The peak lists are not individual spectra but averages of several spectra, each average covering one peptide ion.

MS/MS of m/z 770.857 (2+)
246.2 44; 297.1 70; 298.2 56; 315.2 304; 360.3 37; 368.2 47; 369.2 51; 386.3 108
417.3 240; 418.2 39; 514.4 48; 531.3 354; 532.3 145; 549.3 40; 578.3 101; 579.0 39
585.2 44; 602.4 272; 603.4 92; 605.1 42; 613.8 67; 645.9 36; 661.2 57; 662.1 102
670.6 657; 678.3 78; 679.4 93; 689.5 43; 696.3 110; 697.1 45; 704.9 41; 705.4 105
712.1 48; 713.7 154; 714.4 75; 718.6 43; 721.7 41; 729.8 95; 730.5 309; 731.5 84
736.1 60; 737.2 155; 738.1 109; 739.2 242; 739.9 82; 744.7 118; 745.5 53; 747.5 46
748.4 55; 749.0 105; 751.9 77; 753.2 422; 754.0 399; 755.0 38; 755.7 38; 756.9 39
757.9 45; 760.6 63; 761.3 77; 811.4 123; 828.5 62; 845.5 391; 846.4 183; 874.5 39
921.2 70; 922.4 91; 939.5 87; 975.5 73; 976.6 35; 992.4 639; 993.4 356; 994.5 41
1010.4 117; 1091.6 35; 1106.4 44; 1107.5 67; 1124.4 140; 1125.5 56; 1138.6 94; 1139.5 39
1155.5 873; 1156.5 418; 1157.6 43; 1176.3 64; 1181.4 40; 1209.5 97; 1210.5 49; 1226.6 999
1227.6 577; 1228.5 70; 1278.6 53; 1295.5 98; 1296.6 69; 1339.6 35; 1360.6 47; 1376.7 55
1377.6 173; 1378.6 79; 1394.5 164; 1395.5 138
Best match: NSIAYM(ox)DQANGNVK, secure
Formula: C63H101N19O24S | Theoretical neutral mass: 1539.6988 Da | From protein: Collagen alpha-1(III) chain (Col3a1, P13941) | Protein's organism: Rattus norvegicus
Labelled peaks: 246.2 = y(2), 360.3 = y(3), 417.3 = y(4), 531.3 = y(5), 602.4 = y(6), 730.5 = y(7), 845.5 = y(8), 992.4 = y(9), 1155.5 = y(10), 578.3 = y(10)(2+), 1226.6 = y(11), 613.8 = y(11)(2+), 1339.6 = y(12), 670.6 = y(12)(2+), 315.2 = b(3), 386.3 = b(4), 549.3 = b(5), 696.3 = b(6), 811.4 = b(7), 939.5 = b(8), 1010.4 = b(9), 1124.4 = b(10), 1295.5 = b(12), 1394.5 = b(13), 514.4 = y(5)-NH3, 828.5 = y(8)-NH3, 975.5 = y(9)-NH3, 1138.6 = y(10)-NH3, 1209.5 = y(11)-NH3, 297.1 = b(3)-H2O, 368.2 = b(4)-H2O, 369.2 = b(4)-NH3, 678.3 = b(6)-H2O, 679.4 = b(6)-NH3, 922.4 = b(8)-NH3, 1106.4 = b(10)-H2O, 1107.5 = b(10)-NH3, 1278.6 = b(12)-NH3, 1376.7 = b(13)-H2O, 1377.6 = b(13)-NH3, 418.2 = y(4) M+1, 603.4 = y(6) M+1, 731.5 = y(7) M+1, 846.4 = y(8) M+1, 976.6 = y(9)-NH3 M+1, 993.4 = y(9) M+1, 1125.5 = b(10) M+1, 1139.5 = y(10)-NH3 M+1, 1156.5 = y(10) M+1, 1210.5 = y(11)-NH3 M+1, 1227.6 = y(11) M+1, 1296.6 = b(12) M+1, 1378.6 = b(13)-NH3 M+1, 1395.5 = b(13) M+1

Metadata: Species: Rattus norvegicus. Precursors were fragmented using CID. Low-resolution MS/MS; allow 0.5 m/z on fragment masses.